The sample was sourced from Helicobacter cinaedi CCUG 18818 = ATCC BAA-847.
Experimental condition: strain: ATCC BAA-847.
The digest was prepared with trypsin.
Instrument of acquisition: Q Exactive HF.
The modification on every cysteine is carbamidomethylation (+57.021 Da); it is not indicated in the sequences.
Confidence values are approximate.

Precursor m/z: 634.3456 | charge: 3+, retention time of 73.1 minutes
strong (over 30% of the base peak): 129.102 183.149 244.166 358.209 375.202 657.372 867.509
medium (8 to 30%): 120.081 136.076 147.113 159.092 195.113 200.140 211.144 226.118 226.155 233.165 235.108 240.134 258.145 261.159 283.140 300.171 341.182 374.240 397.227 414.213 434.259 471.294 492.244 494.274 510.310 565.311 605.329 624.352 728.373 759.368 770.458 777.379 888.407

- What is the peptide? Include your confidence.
  * KEYAIGDKEPIWINPK (prob. 99%)

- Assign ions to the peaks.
  147.113 y1+
244.166 y2+
358.209 y3+
471.294 y4+
657.372 y5+
770.458 y6+
867.509 y7+
434.259 y7++
494.274 y13+++
258.145 b2+
492.244 b4+
605.329 b5+
777.379 b7+
129.102 y1-H2O+
226.155 y2-H2O+
341.182 y3-NH3+
240.134 b2-H2O+
759.368 b7-H2O+
183.149 internal-PI-CO
211.144 internal-PI
235.108 internal-YA
300.171 internal-IW
397.227 internal-PIW
414.213 internal-WIN
510.310 internal-PIWI
624.352 internal-PIWIN
136.076 Y immonium
159.092 W immonium